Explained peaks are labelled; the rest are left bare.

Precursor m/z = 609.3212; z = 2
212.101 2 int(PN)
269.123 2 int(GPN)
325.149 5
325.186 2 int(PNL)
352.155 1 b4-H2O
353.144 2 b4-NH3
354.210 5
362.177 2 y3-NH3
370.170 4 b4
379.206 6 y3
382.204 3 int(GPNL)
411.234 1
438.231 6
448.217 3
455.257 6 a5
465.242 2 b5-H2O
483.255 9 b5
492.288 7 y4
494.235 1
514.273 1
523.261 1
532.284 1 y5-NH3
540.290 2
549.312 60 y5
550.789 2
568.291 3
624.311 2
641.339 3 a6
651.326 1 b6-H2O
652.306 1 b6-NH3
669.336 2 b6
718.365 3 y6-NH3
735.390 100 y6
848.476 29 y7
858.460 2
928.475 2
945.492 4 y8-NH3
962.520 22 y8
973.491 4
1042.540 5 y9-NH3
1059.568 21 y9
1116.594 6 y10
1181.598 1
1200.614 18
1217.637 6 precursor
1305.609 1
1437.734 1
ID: TGPNLWGLFGR
Assignment confidence: 99%
Modified residues: none
Error: -6.1 ppm
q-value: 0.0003
Protein match: Cytochrome c, testis-specific (Cyct, P00015)
Protein positions: 29-39
Taxon: Mus musculus

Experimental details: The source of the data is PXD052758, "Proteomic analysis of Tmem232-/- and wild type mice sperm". The sample derives from Mus musculus. Sample details: material: sperm from caudal epididymis; time: 8 weeks old; multiplexed genotypes: Tmem232 knockout and wild type. The digesting enzyme was trypsin. Acquisition instrument: timsTOF Pro. The peak lists were processed by MaxQuant, which moves fragments of known charge to their 1+ m/z.